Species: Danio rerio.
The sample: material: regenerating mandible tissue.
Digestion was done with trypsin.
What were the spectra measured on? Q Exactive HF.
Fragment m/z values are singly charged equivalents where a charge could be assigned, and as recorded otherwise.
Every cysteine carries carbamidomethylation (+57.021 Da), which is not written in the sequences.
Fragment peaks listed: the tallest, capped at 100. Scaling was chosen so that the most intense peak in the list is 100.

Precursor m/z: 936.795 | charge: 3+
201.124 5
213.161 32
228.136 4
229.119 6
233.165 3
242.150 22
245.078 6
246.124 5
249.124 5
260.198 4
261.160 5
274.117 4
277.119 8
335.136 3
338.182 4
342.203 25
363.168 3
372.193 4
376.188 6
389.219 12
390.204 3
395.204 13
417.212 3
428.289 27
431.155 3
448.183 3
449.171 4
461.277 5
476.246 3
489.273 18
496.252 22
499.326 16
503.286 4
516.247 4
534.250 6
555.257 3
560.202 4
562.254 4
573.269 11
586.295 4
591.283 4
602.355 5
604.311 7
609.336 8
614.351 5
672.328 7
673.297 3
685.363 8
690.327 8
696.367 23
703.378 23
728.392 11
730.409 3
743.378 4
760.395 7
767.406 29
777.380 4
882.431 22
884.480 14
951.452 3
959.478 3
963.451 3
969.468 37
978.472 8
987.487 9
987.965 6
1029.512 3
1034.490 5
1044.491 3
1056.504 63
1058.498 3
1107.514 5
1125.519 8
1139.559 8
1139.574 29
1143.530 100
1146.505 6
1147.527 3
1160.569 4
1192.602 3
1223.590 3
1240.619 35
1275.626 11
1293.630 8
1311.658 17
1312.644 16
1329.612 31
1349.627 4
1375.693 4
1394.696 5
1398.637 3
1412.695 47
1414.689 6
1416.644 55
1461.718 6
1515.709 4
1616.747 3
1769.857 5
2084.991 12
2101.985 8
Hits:
1. LQFSQVGPTSFTVSWSSSDASLTGYR, strong, 90%
Modifications: none
Explained intensity: 51%
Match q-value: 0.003
Protein match: Fibronectin (fn1a, B0S602)
Location: 1820-1845
Species: Danio rerio
Order not shown by the fragments: L1-Q2, P8-F11, Y25-R26
Ion assignments: 201.12: internal-TV; 228.14: internal-QV; 242.15: b2; 246.12: internal-SW-CO; 249.12: internal-FT; 274.12: internal-SW; 338.18: y2; 363.17: internal-QFS; 372.19: b3-NH3; 389.22: b3; 395.20: y3; 448.18: internal-SWSS; 476.25: b4; 496.25: y4; 586.30: b5-H2O; 604.31: b5; 609.34: y5; 685.36: b6-H2O; 696.37: y6; 703.38: b6; 743.38: b7-NH3; 760.40: b7; 767.41: y7; 882.43: y8; 951.45: y9-H2O; 969.47: y9; 1044.49: y20-H2O++; 1056.50: y10; 1125.52: y11-H2O; 1143.53: y11; 1192.60: b11; 1275.63: b12-H2O; 1329.61: y12; 1375.69: b13-NH3; 1398.64: y13-H2O; 1416.64: y13; 1515.71: y14; 1616.75: y15